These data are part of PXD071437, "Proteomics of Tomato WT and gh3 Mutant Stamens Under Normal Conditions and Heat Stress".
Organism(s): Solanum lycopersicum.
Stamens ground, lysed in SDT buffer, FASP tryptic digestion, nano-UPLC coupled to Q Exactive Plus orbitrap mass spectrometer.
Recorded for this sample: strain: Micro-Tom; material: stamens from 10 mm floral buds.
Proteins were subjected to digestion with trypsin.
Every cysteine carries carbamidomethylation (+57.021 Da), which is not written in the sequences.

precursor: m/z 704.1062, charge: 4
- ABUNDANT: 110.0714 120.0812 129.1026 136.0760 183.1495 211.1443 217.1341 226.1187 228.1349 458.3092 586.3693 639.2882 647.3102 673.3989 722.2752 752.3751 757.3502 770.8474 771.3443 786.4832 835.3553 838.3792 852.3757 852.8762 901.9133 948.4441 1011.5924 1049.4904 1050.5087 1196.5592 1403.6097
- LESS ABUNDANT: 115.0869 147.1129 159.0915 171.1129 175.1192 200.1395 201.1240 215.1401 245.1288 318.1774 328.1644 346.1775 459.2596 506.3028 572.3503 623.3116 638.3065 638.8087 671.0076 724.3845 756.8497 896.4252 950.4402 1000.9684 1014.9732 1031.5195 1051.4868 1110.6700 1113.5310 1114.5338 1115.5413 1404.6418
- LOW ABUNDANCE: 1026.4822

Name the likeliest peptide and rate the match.
GRDFYISGESYAGHYVPQLSQAIVR, probability 99%

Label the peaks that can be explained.
H immonium = 110.0714, F immonium = 120.0812, Y immonium = 136.0760, y1+ = 175.1192, int IS = 201.1240, int PQ = 226.1187, y4+ = 458.3092, y9++ = 506.3028, y5+ = 586.3693, b5+ = 639.2882, y6+ = 673.3989, b6+ = 752.3751, b14++ = 770.8474, b14++ iso1 = 771.3443, y7+ = 786.4832, b15++ = 852.3757, b15++ iso1 = 852.8762, b8+ = 896.4252, b16++ = 901.9133, b17++ = 950.4402, y9+ = 1011.5924, y19++ = 1031.5195, y10+ = 1110.6700, b20++ = 1114.5338, b13+ = 1403.6097

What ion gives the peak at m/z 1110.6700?
m/z 1110.6700 is due to y10+, that is, the last 10 residues (VPQLSQAIVR), charge 1+.

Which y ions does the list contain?
y1, y4, y5, y6, y7, y9, y10 and y19.

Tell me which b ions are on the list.
b5, b6, b8, b13, b14, b15, b16, b17 and b20.